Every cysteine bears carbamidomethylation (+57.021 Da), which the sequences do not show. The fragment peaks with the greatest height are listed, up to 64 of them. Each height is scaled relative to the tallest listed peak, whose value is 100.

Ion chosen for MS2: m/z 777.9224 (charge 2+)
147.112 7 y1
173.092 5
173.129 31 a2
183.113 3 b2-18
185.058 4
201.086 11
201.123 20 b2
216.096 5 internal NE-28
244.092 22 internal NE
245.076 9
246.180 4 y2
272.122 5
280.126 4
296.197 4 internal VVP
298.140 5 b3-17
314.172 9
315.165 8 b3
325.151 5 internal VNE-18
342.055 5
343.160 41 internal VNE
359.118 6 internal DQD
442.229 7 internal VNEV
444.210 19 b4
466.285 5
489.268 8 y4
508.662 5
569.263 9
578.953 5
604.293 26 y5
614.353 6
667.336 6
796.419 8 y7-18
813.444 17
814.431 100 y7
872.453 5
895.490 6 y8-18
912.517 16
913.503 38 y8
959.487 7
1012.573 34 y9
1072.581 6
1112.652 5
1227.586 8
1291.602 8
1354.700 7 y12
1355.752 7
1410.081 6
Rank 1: TVNEVVVPIDQDVK (0.99)
PTMs: none | Elemental formula: C68H115N17O24 | Matched intensity: 71% | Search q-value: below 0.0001

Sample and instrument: Sample conditions: organism: Bdellovibrio bacteriovorus; material: cells; extract: whole cell extract; method: Q Exactive, HCD, 120 min gradient. Protease: trypsin. Dissociation method: HCD.